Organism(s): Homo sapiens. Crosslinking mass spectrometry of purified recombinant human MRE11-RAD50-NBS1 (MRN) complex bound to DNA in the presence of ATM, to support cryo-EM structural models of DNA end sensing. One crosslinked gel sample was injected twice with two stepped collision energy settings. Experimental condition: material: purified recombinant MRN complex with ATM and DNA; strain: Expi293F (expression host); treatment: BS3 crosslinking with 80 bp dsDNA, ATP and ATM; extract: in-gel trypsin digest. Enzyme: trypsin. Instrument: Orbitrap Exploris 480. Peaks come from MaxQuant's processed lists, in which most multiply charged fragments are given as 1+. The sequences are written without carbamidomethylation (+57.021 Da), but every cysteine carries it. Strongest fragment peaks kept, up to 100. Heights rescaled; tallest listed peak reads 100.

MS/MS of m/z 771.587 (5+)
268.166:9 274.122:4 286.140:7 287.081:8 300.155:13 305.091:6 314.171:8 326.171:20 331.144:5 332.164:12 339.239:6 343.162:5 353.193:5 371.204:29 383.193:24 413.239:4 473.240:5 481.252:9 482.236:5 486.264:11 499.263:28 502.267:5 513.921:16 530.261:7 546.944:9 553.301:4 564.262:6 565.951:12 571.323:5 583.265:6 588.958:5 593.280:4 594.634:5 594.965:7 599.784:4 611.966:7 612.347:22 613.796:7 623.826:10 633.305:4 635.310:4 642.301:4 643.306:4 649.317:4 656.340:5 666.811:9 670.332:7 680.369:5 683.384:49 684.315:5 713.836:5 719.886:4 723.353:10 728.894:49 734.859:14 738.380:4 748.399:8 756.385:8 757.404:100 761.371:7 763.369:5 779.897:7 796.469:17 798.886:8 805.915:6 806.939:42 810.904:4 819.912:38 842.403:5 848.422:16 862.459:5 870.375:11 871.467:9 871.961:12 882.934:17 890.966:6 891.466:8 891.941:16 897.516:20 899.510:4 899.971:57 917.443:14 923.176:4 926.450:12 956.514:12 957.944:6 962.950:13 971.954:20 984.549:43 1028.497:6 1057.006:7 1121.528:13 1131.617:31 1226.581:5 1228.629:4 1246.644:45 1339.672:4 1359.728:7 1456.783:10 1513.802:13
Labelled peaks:
- y3+ +HSK, 371.20
- y4+ +Q, 499.26
- y5+ +I, 612.35
- y6+ +A, 683.38
- y7+ +I, 796.47
- y8+ +T, 897.52
- y9+ +S, 984.55
- y10+ +F, 1131.62
- y11+ +D, 1246.64
- y11++, 623.83
- y12+ +I, 1359.73
- y12++, 680.37
- y13+ +P, 1456.78
- y13++, 728.89
- y13+++, 486.26
- y14+ +G, 1513.80
- y14++, 757.40
- y15++ +V, 806.94
- y16++ +E, 871.47
- y17++ +G, 899.97
- y18++ +L, 956.51
- b3+ +M[Oxidation]AI, 332.16
- b5+ +NH, 583.27
- b6+ +T, 684.32
- b8+ +GE, 870.38
- b10++ +KE, 564.26
- b11+ +V, 1226.58
- b11++, 613.80
- b12+ +L, 1339.67
- b12++, 670.33
- b13++ +E, 734.86
- b14+++ +A, 513.92
- b15++ +V, 819.91
- b15+++, 546.94
- b16++ +G, 848.42
- b16+++, 565.95
- b17++ +S, 891.94
- b17+++, 594.97
- b18++ +C, 971.95
- b19++ +L, 1028.50
- b20++ +G, 1057.01
- b21++ +E, 1121.53
- y3-H2O+, 353.19
- y4-H2O+, 481.25
- y4-NH3+, 482.24
- y11-H2O+, 1228.63
- y13-H2O++, 719.89
- y14-H2O++, 748.40
- y16-H2O++, 862.46
- y17-H2O++, 890.97
- y17-NH3++, 891.47
- b3-CH4SO+, 268.17
- b14-H2O++, 761.37
- b15-H2O++, 810.90
- b17-H2O++, 882.93
- b18-H2O++, 962.95
- int. CL, 274.12
- int. GEV, 286.14
- int. GSC-H2O, 287.08
- int. EAV, 300.16
- int. GSC, 305.09
- int. LEA, 314.17
- int. PID, 326.17
- int. CLG, 331.14
- int. GEVG, 343.16
- int. EVGP, 383.19
- int. VLEA, 413.24
- int. PIDF, 473.24
Proposed peptide: M[Oxidation]AINHTGEKEVLEAVGSCLGEVGPIDFSTIAIQHSK - confident
PTMs: oxidation on M1
Molecular formula: C166H269N45O56S2
Matched intensity: 84%
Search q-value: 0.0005
From protein: Serine-protein kinase ATM (ATM, Q13315)
Order not fixed by the main ion series: M1-I3, N4-H5, G7-E8, K9-E10, H34-K36